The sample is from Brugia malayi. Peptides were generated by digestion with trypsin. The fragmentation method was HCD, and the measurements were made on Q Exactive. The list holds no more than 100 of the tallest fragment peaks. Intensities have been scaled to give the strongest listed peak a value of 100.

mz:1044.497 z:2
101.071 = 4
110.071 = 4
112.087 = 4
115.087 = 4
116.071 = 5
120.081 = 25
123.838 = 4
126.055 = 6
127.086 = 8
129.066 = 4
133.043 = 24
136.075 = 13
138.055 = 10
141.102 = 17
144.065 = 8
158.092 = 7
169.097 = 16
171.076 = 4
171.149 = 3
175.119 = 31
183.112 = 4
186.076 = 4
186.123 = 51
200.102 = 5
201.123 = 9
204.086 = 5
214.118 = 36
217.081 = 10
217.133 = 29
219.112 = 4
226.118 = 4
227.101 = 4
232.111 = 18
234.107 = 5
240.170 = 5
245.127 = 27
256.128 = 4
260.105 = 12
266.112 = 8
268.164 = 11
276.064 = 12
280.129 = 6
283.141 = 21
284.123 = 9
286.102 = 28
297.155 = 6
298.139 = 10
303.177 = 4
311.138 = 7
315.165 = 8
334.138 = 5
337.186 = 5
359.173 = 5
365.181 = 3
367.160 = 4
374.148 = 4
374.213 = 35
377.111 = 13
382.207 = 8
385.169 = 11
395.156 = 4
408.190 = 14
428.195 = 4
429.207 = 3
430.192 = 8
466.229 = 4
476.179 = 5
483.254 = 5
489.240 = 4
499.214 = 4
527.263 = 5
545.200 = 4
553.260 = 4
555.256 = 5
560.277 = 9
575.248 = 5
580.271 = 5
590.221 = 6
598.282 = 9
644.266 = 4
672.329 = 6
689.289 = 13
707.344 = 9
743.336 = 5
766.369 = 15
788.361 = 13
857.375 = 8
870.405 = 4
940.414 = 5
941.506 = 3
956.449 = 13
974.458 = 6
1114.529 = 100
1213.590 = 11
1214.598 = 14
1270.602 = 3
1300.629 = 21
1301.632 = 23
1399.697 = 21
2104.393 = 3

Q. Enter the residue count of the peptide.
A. Residues: 18.

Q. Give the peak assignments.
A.
175.119 → y1
303.177 → y2
374.213 → y3
489.240 → y4
560.277 → y5
707.344 → y6
870.405 → y7
1114.529 → y9
1213.590 → y10
1300.629 → y11
1399.697 → y12
214.118 → b2
315.165 → b3
430.192 → b4
590.221 → b5
689.289 → b6
788.361 → b7
974.458 → b9
158.092 → y1-NH3
297.155 → b3-H2O
298.139 → b3-NH3
857.375 → b8-H2O
956.449 → b9-H2O
186.123 → a2
183.112 → int(VT-H2O)
200.102 → int(AQ)
201.123 → int(VT)
217.081 → int(TD)
217.133 → int(PF-CO)
219.112 → int(FA)
232.111 → int(C[Carbamidomethyl]V-CO)
245.127 → int(PF)
260.105 → int(C[Carbamidomethyl]V)
276.064 → int(DC[Carbamidomethyl])
283.141 → int(FY-CO)
311.138 → int(FY)
334.138 → int(FAD)
359.173 → int(C[Carbamidomethyl]VV)
377.111 → int(TDC[Carbamidomethyl])
408.190 → int(PFY)
476.179 → int(VTDC[Carbamidomethyl])
555.256 → int(PFYF)
101.071 → immonium Q
112.087 → immonium R-NH3
120.081 → immonium F
133.043 → immonium C(cam)
136.075 → immonium Y
1214.598 → y10 M+1
1301.632 → y11 M+1

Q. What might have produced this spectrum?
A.
1. NVTDC[Carbamidomethyl]VVSVPFYFADAQR: 99%

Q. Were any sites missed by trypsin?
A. No missed cleavages.

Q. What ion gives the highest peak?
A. m/z 1114.529 represents y9, namely the last 9 residues (PFYFADAQR), charge 1+.